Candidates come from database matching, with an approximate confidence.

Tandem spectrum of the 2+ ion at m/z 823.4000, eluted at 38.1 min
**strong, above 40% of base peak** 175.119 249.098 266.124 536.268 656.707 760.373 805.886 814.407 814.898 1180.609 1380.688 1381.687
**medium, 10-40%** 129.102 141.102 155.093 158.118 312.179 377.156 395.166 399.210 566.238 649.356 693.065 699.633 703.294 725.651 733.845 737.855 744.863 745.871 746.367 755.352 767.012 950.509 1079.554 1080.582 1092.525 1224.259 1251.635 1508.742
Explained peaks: y12+i at 1381.687, b2 at 266.124, precursor-NH3^2 at 814.898, y12 at 1380.688, y1 at 175.119, b2-NH3 at 249.098, y10 at 1180.609, y4 at 536.268, precursor-H2O^2 at 814.407, y11 at 1251.635, y3 at 399.210, y9 at 1079.554, y13-NH3^2 at 746.367, y5 at 649.356, y13-H2O^2 at 745.871, b3-H2O at 377.156, y13 at 1508.742, y8 at 950.509, b10-H2O at 1092.525, y2 at 312.179, b3 at 395.166
Likeliest peptide: HQEATETSLLHSHR (99%)
Mods: none; Chemical formula: C68H108N24O24; Calculated mass: 1644.7968 Da; Explained intensity: 66%; Species: Homo sapiens

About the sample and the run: organism=Homo sapiens. Sample conditions: run type: fraction series; strain: HEK293; material: cells; dose: 250 µg peptide; fraction: 06. Proteins were proteolysed with trypsin. The experiment used HCD for fragmentation.